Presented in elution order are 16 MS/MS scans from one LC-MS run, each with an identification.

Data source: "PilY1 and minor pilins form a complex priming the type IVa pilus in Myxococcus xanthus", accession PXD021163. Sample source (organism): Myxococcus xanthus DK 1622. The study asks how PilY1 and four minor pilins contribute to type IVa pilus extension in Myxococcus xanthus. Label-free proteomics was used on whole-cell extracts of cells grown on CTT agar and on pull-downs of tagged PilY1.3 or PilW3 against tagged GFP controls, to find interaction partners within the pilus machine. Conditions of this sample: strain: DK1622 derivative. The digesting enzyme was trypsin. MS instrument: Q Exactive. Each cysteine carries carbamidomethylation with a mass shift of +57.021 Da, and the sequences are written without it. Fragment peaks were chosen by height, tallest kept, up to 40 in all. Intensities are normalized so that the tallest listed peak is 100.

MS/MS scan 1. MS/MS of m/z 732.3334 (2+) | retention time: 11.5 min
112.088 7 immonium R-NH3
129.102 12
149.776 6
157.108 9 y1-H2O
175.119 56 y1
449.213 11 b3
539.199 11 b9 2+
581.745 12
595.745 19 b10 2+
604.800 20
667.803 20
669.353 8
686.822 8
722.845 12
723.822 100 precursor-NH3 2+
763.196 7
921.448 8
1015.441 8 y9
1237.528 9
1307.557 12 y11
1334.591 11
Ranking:
- RYEGGCHCGLVR - highly likely
Neutral mass: 1462.652 Da

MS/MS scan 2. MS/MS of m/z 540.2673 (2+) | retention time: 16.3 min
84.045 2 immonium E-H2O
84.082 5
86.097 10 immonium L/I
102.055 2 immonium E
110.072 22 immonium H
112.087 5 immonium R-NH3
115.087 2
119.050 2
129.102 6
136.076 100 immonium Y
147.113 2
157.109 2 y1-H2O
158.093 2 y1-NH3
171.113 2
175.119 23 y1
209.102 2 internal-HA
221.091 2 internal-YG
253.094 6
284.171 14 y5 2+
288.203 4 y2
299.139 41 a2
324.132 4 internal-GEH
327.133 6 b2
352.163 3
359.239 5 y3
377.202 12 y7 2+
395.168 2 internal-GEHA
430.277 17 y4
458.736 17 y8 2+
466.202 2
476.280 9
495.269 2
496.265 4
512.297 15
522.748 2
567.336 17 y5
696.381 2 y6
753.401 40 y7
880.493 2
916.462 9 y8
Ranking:
- YYGEHAAIR - almost certain
Neutral mass: 1078.520 Da

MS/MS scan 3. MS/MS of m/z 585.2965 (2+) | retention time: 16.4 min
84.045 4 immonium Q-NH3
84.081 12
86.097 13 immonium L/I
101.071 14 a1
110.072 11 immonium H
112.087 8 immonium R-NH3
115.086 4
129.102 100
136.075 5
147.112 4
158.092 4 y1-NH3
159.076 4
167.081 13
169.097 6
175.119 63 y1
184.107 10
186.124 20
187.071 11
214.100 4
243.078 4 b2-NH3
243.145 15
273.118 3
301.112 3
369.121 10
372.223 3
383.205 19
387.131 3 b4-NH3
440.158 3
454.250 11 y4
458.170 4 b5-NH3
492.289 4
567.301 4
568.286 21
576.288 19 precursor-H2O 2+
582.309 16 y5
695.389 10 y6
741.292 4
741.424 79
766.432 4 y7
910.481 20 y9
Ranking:
- QMGSALQAAHR - almost certain
Neutral mass: 1168.578 Da

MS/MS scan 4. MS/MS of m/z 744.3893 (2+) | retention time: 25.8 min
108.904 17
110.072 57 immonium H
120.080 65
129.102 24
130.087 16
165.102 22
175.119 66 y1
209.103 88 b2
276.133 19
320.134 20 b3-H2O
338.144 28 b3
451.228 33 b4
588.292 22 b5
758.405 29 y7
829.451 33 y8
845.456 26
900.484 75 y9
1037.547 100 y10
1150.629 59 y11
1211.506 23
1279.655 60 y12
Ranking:
- HAELHAALEQAAAR - almost certain
Neutral mass: 1486.764 Da

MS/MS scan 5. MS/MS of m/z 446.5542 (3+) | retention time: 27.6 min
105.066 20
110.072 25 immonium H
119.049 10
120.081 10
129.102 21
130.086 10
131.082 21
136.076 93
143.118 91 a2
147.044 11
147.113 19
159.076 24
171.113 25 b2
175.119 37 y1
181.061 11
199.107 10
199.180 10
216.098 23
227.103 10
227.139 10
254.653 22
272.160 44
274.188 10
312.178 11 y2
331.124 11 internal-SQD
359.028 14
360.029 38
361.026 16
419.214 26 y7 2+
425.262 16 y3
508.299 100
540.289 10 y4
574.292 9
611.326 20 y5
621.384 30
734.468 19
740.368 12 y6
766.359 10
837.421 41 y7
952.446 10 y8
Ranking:
- GLSQDPEADLHR - almost certain
Neutral mass: 1336.641 Da
Looks chimeric with: SAILPHVR, 2+, precursor 446.77. Ions: b2 159.08, b3 272.16, y2 274.19, y4 508.30, y5 621.38, y6 734.47

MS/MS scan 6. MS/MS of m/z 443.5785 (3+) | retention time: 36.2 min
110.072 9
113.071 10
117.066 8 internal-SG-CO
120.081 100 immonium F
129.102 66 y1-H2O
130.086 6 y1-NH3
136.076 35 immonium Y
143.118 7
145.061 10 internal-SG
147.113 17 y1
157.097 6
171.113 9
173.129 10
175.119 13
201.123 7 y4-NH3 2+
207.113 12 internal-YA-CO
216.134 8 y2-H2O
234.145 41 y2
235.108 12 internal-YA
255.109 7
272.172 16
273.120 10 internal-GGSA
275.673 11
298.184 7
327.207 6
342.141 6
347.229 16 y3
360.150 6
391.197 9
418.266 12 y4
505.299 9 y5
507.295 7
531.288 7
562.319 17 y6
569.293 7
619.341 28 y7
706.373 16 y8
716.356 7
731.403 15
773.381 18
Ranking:
- LKYAFSGGSAISK - almost certain
Neutral mass: 1327.714 Da

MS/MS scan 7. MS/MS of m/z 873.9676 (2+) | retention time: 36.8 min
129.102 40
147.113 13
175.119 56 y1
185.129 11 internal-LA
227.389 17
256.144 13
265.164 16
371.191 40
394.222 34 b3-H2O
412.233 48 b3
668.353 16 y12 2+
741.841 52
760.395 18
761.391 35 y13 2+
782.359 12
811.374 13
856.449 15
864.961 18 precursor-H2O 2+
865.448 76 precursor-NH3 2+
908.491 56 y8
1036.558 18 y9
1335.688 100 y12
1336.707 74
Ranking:
- KPWPTTQPESVHLAR - highly likely
Neutral mass: 1745.921 Da

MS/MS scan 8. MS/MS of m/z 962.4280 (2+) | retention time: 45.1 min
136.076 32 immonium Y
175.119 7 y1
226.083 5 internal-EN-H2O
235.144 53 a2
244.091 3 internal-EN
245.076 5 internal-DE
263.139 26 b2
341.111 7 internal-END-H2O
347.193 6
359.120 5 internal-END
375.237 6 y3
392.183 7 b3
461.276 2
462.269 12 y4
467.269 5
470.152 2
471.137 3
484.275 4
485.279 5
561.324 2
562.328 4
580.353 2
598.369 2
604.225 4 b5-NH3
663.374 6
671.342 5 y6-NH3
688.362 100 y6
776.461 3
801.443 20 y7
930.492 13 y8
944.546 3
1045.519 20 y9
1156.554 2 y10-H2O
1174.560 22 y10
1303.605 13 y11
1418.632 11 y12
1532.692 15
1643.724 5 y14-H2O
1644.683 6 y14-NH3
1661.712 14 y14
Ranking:
- YVENDEEDELPESSLR - almost certain
Neutral mass: 1922.841 Da

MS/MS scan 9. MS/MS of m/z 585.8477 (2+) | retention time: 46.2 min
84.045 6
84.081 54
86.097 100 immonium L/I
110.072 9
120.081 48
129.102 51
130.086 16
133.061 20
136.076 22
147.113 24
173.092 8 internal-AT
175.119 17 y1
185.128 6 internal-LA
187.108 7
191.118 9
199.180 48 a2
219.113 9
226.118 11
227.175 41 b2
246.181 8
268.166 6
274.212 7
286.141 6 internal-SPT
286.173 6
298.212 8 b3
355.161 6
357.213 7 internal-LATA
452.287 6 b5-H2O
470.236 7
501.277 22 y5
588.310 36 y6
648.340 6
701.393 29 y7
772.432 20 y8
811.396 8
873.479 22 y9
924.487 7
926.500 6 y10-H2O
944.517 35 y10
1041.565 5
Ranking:
- LLATALSPTAGR - almost certain
Neutral mass: 1169.681 Da

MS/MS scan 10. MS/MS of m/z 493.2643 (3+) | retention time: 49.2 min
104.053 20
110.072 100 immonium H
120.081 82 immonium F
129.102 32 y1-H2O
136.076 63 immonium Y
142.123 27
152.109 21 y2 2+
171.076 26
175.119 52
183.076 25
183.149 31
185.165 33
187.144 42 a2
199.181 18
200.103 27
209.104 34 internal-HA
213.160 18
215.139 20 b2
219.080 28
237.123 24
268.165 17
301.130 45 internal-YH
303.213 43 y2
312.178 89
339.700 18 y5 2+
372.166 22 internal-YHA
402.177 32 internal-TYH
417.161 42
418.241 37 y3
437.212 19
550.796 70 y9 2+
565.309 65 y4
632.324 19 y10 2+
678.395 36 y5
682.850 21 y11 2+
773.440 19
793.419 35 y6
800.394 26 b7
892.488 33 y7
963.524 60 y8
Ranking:
- LTYHAVDLFDRK - almost certain
Neutral mass: 1476.771 Da

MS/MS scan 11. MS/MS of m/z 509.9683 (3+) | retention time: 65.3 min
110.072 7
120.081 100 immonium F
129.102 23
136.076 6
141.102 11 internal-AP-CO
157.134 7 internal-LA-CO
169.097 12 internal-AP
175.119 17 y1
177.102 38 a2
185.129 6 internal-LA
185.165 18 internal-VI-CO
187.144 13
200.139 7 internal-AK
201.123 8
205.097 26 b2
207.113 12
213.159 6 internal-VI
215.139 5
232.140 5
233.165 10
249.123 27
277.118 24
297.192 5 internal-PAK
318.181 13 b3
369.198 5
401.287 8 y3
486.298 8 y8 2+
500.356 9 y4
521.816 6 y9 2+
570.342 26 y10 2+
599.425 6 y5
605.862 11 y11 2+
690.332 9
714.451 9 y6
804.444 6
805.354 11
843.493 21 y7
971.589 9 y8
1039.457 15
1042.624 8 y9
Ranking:
- GFLAPAKEDVVILR - almost certain
Neutral mass: 1526.883 Da
Looks chimeric with: FEVISFDSSFHGR, 3+, precursor 509.91. Ions: y2 232.14, b2 277.12, y3 369.20, y6 690.33, y7 805.35, y9 1039.46

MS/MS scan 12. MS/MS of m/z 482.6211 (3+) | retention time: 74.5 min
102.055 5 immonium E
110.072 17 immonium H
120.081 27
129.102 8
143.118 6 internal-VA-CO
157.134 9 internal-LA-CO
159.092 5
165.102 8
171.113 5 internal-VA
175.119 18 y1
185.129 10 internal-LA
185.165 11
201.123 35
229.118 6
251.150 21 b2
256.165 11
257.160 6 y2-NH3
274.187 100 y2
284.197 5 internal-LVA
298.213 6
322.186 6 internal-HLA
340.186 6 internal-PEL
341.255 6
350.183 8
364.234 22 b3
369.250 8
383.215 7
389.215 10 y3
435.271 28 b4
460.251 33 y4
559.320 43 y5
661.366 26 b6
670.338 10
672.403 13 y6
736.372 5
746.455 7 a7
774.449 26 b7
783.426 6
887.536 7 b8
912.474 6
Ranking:
- IHLAPELLVADVR - almost certain
Neutral mass: 1444.841 Da
Looks chimeric with: DLFCELTWHAR, 3+, precursor 483.23. Ions: b2 229.12, y3 383.22, y5 670.34, y6 783.43, y7 912.47

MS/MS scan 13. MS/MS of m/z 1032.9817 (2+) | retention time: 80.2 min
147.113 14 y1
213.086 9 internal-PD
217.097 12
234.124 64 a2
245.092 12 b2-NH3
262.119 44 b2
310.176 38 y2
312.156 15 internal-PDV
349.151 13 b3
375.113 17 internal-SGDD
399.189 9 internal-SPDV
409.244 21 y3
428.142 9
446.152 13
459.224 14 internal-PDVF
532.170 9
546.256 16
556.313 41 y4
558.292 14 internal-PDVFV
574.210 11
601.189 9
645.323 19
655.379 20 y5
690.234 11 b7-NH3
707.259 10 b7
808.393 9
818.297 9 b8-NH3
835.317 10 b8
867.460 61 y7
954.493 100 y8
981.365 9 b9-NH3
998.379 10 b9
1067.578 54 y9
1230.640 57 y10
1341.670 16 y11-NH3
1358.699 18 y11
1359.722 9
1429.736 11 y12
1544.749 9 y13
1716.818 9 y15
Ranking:
- NFSGDDAQYISPDVFVYK - almost certain
Neutral mass: 2063.949 Da

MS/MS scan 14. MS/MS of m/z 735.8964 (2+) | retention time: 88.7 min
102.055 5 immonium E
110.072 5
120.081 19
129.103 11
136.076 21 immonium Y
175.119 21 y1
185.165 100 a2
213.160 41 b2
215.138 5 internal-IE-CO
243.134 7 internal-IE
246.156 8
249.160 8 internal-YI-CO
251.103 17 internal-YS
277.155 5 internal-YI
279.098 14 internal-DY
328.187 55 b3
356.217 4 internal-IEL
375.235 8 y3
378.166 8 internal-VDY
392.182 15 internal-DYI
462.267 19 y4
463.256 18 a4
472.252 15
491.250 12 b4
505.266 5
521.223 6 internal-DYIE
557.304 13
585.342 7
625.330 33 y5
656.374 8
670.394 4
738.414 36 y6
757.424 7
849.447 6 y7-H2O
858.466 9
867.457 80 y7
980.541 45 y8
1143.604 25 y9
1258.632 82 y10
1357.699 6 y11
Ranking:
- LVDYIELYSSLR - almost certain
Neutral mass: 1469.778 Da

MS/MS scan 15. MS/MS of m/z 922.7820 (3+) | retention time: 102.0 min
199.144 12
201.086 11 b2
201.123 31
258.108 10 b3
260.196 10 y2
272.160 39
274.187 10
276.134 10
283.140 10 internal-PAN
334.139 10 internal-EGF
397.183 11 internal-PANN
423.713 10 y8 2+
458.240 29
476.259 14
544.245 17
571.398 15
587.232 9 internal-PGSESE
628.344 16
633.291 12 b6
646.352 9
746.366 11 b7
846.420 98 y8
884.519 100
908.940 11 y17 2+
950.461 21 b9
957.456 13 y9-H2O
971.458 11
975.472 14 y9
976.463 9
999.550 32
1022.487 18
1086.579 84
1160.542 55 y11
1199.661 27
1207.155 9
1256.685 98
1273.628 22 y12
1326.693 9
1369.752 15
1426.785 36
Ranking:
- AEGFEVLGFPANNFLGQEPGSESEIK - highly likely
Neutral mass: 2765.324 Da
Looks chimeric with: SLAFGLGLSDPTDLAIVR, 2+, precursor 923.01. Ions: b2 201.12, b3 272.16, y2 274.19, b7 646.35, y8 884.52, y9 999.55, y10 1086.58, y11 1199.66, y12 1256.69, y14 1426.79

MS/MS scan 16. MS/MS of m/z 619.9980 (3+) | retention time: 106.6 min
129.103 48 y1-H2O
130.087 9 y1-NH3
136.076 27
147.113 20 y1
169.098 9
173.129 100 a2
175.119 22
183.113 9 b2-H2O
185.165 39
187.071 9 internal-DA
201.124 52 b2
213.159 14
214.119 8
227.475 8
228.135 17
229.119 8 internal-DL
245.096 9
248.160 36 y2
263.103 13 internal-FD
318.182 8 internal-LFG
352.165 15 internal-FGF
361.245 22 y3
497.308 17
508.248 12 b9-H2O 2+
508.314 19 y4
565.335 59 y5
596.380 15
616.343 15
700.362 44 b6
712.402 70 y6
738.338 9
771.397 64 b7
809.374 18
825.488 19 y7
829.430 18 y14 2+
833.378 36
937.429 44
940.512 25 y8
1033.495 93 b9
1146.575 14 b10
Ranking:
- TVVREDAFDLFGFLTK - almost certain
Neutral mass: 1856.972 Da
Looks chimeric with: LVGGVAVINVGAATETEMK, 3+, precursor 620.34. Ions: b2 213.16, b6 497.31, b7 596.38, y6 738.34, y7 809.37, y9 937.43